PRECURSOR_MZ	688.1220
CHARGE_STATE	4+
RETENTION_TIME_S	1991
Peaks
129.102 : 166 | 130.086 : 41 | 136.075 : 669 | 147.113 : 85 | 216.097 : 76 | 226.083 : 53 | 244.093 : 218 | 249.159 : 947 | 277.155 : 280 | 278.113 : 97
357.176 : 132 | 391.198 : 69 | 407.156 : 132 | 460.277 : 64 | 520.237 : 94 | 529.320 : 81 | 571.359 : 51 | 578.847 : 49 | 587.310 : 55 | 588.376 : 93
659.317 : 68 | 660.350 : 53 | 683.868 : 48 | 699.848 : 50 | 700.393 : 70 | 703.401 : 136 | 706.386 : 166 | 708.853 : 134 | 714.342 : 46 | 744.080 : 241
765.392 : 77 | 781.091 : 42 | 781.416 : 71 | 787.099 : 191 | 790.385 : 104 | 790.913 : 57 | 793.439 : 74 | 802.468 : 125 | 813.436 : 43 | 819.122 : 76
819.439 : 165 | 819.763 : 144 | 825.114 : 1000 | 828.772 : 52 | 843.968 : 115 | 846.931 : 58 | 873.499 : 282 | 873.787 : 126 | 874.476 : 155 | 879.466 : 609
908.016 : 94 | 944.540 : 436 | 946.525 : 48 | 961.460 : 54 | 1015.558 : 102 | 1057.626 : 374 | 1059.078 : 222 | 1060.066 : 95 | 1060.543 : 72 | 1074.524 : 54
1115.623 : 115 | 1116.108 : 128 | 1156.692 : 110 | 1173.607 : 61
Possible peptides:
* IYNELSSQKTGEDKVIAAVDKALEK 99%
Modifications: none
Theoretical neutral mass: 2748.4545 Da
Bond coverage: 18 of 24
Taxon: Akkermansia muciniphila
Precursor neutral mass: 2748.459 Da
Residues the ladder does not order: S7-Q8, G11-K14, A22-E24
Peak labels: y23+++ = 825.11, a2 = 249.16, Y immonium = 136.08, y24+++ = 879.47, y9 = 944.54, y10 = 1057.63, y8 = 873.50, b2 = 277.16, y21+++ = 744.08, y20++ = 1059.08, internal NE = 244.09, y22+++ = 787.10, y20+++ = 706.39, y1-H2O = 129.10, y6 = 703.40, internal YNE = 407.16, internal NEL = 357.18, y7 = 802.47, y16++ = 843.97, y21++ = 1115.62, y11 = 1156.69, y19++ = 1015.56, internal YN = 278.11, b4 = 520.24, y17++ = 908.02, y5 = 588.38, y1 = 147.11, y10++ = 529.32, internal SQ = 216.10, y15++ = 793.44, b3 = 391.20, y4 = 460.28, b15++ = 846.93, internal NE-H2O = 226.08, y11++ = 578.85, precursor-NH3++++ = 683.87, y1-NH3 = 130.09

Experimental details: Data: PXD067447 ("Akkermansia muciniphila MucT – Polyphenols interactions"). This one is from Akkermansia muciniphila ATCC BAA-835. Peptides were generated by digestion with trypsin. Fragment spectra were generated by HCD and measured on Orbitrap Exploris 480.